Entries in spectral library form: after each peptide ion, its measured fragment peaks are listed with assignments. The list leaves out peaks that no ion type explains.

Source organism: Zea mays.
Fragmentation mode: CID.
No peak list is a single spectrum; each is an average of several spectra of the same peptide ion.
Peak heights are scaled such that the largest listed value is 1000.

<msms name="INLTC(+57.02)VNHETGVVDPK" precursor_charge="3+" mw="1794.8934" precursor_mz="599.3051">
<mzs>228.130 244.161 341.212 359.186 425.232 458.254 548.267 593.621 614.341 677.815 715.387 719.829 720.326 728.338 768.355 775.873 776.370 784.879 832.893 833.386 841.900 844.427 952.445 981.485 1095.527</mzs>
<intensities>209 620 114 112 93 90 100 66 129 484 194 99 101 845 97 87 129 1000 79 250 864 171 76 115 106</intensities>
<annotation>"b2" "y2" "b3" "y3" "b4-NH3" "y4" "y10^2" "p-NH3^3" "y6" "y12^2" "y7" "y13-NH3^2" "y13-NH3^2 M+1" "y13^2" "b14-NH3^2" "y14-H2O^2" "y14-NH3^2" "y14^2" "y15-H2O^2" "y15-NH3^2" "y15^2" "y8" "b8" "y9" "y10"</annotation>
</msms>
ID confidence: 0.99

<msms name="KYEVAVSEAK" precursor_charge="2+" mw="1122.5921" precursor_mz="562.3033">
<mzs>218.147 274.151 275.097 293.107 392.173 404.172 421.199 434.217 463.210 520.268 533.284 553.779 591.305 604.320 662.374 690.372 691.364 703.389 759.393 777.403 814.411 832.426 878.453 906.445 949.477 977.484 995.489</mzs>
<intensities>119 52 45 68 57 61 65 185 100 145 228 359 88 468 43 229 54 465 75 149 152 1000 60 264 57 151 756</intensities>
<annotation>"y2" "b2-H2O" "int(YE-H2O)" "int(YE)" "int(YEV)" "b3-NH3" "b3" "y4" "int(YEVA)" "b4" "y5" "p-NH3^2" "b5" "y6" "a6" "b6" "b6 M+1" "y7" "b7-H2O" "b7" "y8-H2O" "y8" "a8" "b8" "a9" "b9" "y9"</annotation>
</msms>
ID confidence: 0.99

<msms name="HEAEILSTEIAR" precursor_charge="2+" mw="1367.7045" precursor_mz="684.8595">
<mzs>239.109 267.104 320.127 338.141 467.180 580.263 589.322 675.844 676.350 693.347 789.436 902.520 1031.557 1102.595 1231.636</mzs>
<intensities>146 432 130 180 320 416 123 233 713 206 695 384 334 1000 238</intensities>
<annotation>"a2" "b2" "b3-H2O" "b3" "b4" "b5" "y5" "p-H2O^2" "y6" "b6" "y7" "y8" "y9" "y10" "y11"</annotation>
</msms>
ID confidence: 0.99

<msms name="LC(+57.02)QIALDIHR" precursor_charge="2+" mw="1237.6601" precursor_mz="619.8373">
<mzs>251.146 274.121 402.174 425.259 426.258 474.757 522.265 540.282 586.291 653.364 724.395 837.479 965.537</mzs>
<intensities>71 146 433 86 100 144 67 308 79 244 1000 635 468</intensities>
<annotation>"int(IH)" "b2" "b3" "y3" "int(QIAL)" "y8-NH3^2" "y4-H2O" "y4" "b5" "y5" "y6" "y7" "y8"</annotation>
</msms>
ID confidence: 0.99

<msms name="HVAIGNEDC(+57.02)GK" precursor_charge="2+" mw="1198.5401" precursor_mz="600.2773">
<mzs>204.131 209.135 237.130 290.155 308.165 364.158 393.253 416.133 421.249 461.172 478.268 479.184 590.213 591.263 592.310 608.224 693.358 705.241 721.352 722.266 761.278 762.263 779.287 836.378 874.357 875.348 892.369 945.394 946.385 963.406 968.415 996.406 1053.428 1062.474</mzs>
<intensities>26 174 176 105 122 167 37 23 125 17 32 123 25 77 52 76 16 18 56 91 36 37 460 150 16 20 273 38 59 1000 18 44 35 260</intensities>
<annotation>"y2" "a2" "b2" "b3-H2O" "b3" "y3" "a4" "int(GNED)" "b4" "y4-H2O" "b5" "y4" "y5-H2O" "p-H2O^2" "b6" "y5" "a7" "y6-NH3" "b7" "y6" "y7-H2O" "y7-NH3" "y7" "b8" "y8-H2O" "y8-NH3" "y8" "y9-H2O" "y9-NH3" "y9" "a9" "b9" "b10" "y10"</annotation>
</msms>
ID confidence: 0.99